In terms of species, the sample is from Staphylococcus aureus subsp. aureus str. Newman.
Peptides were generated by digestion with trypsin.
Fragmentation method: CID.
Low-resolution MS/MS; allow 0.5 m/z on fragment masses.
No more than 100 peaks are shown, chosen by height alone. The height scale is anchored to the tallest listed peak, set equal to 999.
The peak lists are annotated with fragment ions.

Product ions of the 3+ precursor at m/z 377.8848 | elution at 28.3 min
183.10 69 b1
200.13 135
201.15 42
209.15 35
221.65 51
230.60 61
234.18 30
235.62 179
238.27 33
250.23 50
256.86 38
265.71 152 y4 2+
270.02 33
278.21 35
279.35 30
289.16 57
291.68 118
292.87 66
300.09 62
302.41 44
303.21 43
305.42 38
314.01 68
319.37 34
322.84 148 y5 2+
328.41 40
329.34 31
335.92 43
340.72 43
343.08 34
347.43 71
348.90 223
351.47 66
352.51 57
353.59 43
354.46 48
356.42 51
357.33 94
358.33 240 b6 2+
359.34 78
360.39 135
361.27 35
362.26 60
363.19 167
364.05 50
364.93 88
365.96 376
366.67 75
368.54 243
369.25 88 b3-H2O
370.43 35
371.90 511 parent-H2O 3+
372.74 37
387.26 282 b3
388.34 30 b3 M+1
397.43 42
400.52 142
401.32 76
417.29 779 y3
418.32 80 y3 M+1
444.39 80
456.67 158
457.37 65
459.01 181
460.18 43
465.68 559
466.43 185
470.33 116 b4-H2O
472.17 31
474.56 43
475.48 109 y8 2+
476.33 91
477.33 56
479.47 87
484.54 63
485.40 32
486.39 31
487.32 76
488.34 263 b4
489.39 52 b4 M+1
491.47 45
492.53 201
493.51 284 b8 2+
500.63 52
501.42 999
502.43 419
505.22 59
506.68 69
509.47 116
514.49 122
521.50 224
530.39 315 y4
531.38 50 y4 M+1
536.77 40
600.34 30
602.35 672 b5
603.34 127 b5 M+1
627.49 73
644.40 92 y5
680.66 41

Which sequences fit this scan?
[+26.0157]-RGFTNINRK
ID confidence: 0.85

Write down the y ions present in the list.
y3, y4, y5 and y8.